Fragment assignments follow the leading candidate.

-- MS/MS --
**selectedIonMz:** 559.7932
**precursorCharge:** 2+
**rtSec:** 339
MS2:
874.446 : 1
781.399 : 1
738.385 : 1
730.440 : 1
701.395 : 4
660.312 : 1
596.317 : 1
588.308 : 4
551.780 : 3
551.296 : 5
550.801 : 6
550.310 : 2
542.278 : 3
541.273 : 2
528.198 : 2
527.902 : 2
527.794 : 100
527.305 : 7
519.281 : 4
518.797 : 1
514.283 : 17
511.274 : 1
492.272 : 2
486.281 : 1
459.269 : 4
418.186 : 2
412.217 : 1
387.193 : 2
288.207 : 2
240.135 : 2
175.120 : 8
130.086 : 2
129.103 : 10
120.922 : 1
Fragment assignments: 175.120 y1 +R, 459.269 y4 +GQV, 588.308 y5 +E, 701.395 y6 +I, 486.281 y8++ +NR, 418.186 b3 +M(ox)NR, 660.312 b5 +IE, 596.317 b5-CH4SO, 781.399 b7-CH4SO, 527.794 parent-CH4SO++
Best candidate: M(ox)NRIEGQVR, fairly high
Modifications: oxidation on M1
Theoretical neutral mass: 1117.5662 Da
Share of listed intensity explained: 61%
Cleavages seen: 5 of 8
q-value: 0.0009
Organism: Acididesulfobacillus acetoxydans
Precursor neutral mass: 1117.572 Da

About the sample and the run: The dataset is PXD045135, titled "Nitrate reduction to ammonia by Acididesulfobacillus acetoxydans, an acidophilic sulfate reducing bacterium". Sample: Acididesulfobacillus acetoxydans. Recorded for this sample: strain: DSM 29876; material: cells; medium: anoxic basal medium with glycerol and yeast extract; time: mid-exponential phase; treatment: sulfate as electron acceptor (20 mM sulfate). Proteins were subjected to digestion with trypsin. The measurements used Orbitrap Exploris 480 as the mass spectrometer and HCD for fragmentation.